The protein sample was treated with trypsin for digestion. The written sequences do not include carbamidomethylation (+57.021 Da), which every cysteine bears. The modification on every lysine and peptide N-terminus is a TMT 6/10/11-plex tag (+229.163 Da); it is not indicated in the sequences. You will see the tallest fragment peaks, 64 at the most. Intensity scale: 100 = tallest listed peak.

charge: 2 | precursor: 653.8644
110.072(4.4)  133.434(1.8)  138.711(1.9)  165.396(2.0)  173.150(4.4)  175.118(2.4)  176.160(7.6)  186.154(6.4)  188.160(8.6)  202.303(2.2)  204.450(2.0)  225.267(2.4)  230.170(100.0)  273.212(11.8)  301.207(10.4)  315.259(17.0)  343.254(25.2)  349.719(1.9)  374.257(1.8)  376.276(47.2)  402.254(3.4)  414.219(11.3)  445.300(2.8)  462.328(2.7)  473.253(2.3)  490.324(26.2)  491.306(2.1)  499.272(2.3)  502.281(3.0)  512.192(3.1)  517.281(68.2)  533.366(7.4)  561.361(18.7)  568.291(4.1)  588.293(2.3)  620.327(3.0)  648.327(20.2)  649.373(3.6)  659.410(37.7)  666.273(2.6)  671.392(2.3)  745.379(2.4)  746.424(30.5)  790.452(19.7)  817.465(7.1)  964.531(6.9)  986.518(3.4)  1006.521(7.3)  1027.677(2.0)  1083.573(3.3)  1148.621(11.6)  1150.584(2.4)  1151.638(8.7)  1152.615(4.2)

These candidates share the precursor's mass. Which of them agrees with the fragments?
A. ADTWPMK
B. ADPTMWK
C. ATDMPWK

The answer is C.

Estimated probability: 95%
Interpreted peaks: 230.170 whole tag, 273.212 a1, 301.207 b1, 374.257 a2, 376.276 y1, 402.254 b2, 499.272 b3-18, 517.281 b3, 620.327 a4, 648.327 b4, 659.410 y3, 745.379 b5, 790.452 y4, 1006.521 y6